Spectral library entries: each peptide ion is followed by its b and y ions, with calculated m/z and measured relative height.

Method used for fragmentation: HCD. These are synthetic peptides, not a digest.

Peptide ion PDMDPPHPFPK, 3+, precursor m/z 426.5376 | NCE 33
244.166 [100%] y2
410.229 [77%] y7(2+)
459.154 [60%] b4
213.087 [49%] b2
488.287 [48%] y4
819.451 [45%] y7
722.398 [28%] y6
556.207 [24%] b5
313.176 [17%] y5(2+)
361.703 [17%] y6(2+)
147.113 [16%] y1
395.663 [15%] b7(2+)
391.234 [13%] y3
653.260 [11%] b6
344.127 [10%] b3
625.346 [10%] y5
790.319 [8%] b7
244.647 [6%] y4(2+)
934.478 [5%] y8
517.724 [4%] b9(2+)
444.189 [3%] b8(2+)
467.743 [3%] y8(2+)
590.776 [1%] y10(2+)

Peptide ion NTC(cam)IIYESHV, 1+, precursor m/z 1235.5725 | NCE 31
634.283 [100%] y5
342.177 [91%] y3
255.145 [74%] y2
489.213 [70%] b4
471.220 [62%] y4
602.297 [45%] b5
376.129 [43%] b3
747.367 [35%] y6
894.403 [8%] b7
216.098 [8%] b2
860.451 [6%] y7
981.435 [4%] b8

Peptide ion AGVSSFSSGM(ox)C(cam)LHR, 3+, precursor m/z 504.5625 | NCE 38
175.119 [100%] y1
963.414 [40%] y8
312.178 [35%] y2
585.293 [34%] y4
129.066 [33%] b2
876.381 [29%] y7
482.210 [26%] y8(2+)
789.349 [25%] y6
438.694 [22%] y7(2+)
555.745 [21%] y9(2+)
425.262 [14%] y3
228.134 [12%] b3
1110.482 [10%] y9
315.166 [7%] b4
599.261 [7%] y10(2+)

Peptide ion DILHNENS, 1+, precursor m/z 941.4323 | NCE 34
600.237 [100%] y5
479.261 [87%] b4
593.304 [52%] b5
722.347 [36%] b6
229.118 [29%] b2
713.321 [23%] y6
836.390 [23%] b7
463.178 [12%] y4
220.093 [9%] y2
342.202 [8%] b3
826.405 [4%] y7